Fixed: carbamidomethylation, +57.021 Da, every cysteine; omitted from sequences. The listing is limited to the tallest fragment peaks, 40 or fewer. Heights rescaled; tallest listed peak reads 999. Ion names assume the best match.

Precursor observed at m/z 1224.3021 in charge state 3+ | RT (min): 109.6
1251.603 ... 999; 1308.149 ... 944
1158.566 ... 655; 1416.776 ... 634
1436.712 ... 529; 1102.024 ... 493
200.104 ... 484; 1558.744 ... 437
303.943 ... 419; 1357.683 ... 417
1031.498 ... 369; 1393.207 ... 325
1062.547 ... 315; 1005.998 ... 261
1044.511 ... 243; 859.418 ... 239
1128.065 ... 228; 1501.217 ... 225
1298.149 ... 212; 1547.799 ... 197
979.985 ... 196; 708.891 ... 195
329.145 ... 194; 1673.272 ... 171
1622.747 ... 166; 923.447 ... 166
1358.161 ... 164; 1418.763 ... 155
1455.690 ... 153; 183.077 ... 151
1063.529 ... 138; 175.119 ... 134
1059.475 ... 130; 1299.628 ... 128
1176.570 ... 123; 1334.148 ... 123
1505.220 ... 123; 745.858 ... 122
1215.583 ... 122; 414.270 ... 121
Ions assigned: 414.270 (y4), 1416.776 (y14), 708.891 (y14(2+)), 1547.799 (y15), 1059.475 (b9), 1005.998 (b18(2+)), 1062.547 (b19(2+)), 1128.065 (b20(2+)), 1176.570 (b21(2+)), 1031.498 (a9)
Ranking:
1. KKLDDQSEDEALELEGPLIMPGSGTDVLYIGPLK (confidence 0.60)

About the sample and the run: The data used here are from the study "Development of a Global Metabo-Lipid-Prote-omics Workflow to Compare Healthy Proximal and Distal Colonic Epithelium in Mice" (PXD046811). The origin of the sample is Mus musculus. Cleaved with trypsin. MS2 spectra: HCD, acquired on Q Exactive HF-X.